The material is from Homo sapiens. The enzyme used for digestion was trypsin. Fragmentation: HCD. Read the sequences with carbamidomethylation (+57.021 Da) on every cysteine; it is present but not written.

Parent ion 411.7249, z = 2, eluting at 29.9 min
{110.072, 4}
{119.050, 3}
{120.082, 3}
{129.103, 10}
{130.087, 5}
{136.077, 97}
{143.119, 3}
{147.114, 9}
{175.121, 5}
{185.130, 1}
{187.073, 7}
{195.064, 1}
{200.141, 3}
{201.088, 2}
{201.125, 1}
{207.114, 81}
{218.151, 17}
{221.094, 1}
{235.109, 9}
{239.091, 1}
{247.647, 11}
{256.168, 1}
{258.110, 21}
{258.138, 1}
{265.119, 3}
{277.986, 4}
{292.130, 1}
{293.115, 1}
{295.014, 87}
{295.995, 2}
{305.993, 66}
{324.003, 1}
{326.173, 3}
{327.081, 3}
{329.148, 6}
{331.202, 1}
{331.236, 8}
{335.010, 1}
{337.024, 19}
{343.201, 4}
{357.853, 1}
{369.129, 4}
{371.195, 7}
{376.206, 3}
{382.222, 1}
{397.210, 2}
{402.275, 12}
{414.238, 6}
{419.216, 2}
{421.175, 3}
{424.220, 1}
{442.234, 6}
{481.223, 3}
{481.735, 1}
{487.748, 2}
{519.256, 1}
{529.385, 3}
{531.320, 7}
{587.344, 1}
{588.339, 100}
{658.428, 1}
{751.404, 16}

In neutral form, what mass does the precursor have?
The calculation (m/z − 1.00728) × 2 returns 821.435 Da.

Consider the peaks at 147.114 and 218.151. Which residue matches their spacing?
A gap of 71.037 fits alanine (A), residue mass 71.037.

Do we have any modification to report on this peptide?
Yes, it bears deamidation on Q4.

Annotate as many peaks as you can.
129.103 (y1-H2O); 130.087 (y1-NH3); 136.077 (Imm-Y); 147.114 (y1); 185.130 (AL internal); 187.073 (GQ[+0.9840] internal); 200.141 (y2-H2O); 201.088 (Q[+0.9840]A internal); 201.125 (y2-NH3); 207.114 (a2); 218.151 (y2); 221.094 (YG internal); 235.109 (b2); 256.168 (ALA internal); 258.110 (GQ[+0.9840]A internal); 292.130 (b3); 331.236 (y3); 371.195 (GQ[+0.9840]AL internal); 376.206 (y7(2+)); 402.275 (y4); 421.175 (b4); 531.320 (y5); 588.339 (y6); 751.404 (y7)

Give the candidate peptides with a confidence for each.
  AYGQ[+0.9840]ALAK, 0.99

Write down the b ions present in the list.
b2, b3 and b4.

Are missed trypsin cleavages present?
There are none.

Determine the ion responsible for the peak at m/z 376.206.
m/z 376.206 is labelled y7(2+), which refers to the last 7 residues (YGQALAK), charge 2+.

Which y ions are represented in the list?
y1, y2, y3, y4, y5, y6 and y7.